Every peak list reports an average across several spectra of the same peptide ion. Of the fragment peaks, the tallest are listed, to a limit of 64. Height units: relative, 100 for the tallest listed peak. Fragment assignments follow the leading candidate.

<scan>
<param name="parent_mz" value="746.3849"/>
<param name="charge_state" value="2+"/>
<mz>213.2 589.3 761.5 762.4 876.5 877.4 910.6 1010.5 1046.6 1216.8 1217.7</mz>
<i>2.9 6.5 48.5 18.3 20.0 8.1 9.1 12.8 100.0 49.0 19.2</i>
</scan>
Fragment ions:
761.5 → y6
876.5 → y7 +D
1046.6 → y9 +GL
1216.8 → y11 +AV
762.4 → y6 M+1
877.4 → y7 M+1
1217.7 → y11 M+1
Sequences that fit:
1. M[+15.9949]QAVGLDLPFQTR, 0.90
Chemical formula: C65H106N18O20S
Theoretical neutral mass: 1490.7551 Da
Intensity explained: 89%
Bonds covered: 4 of 12
From protein: Ribonucleoside-diphosphate reductase 1 subunit beta (nrdB, P69924)
Order not shown by the fragments: M1-Q2, A3-V4, G5-L6, L8-R13

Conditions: Material from Escherichia coli was analysed. Peptide fragmentation: HCD. Fragment tolerance: 0.5 m/z.